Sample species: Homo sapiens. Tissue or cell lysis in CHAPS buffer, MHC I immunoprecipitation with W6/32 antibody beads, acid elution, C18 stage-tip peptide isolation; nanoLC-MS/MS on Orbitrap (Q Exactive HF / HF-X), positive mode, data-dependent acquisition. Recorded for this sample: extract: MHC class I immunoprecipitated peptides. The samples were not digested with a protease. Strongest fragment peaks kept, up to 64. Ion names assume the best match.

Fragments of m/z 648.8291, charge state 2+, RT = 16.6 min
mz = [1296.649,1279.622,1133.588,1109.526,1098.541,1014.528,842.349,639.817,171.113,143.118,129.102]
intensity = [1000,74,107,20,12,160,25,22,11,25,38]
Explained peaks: y7 at 842.349 | b2 +AV at 171.113 | b9 at 1014.528 | y9-17 at 1109.526 | b10-17 at 1098.541 | a2 at 143.118 | prec-18^2 at 639.817 | prec at 1296.649
Assignment: AVKRQGRCDTY (90%)
PTMs: none
Elemental formula: C53H89N19O17S
Monoisotopic mass: 1295.6405 Da
Explained intensity: 85%
Backbone bonds with an ion: 3 of 10
Taxon: Homo sapiens
Precursor neutral mass: 1295.644 Da
Order taken from the database: A1-V2, K3-R4, Q5-D9, T10-Y11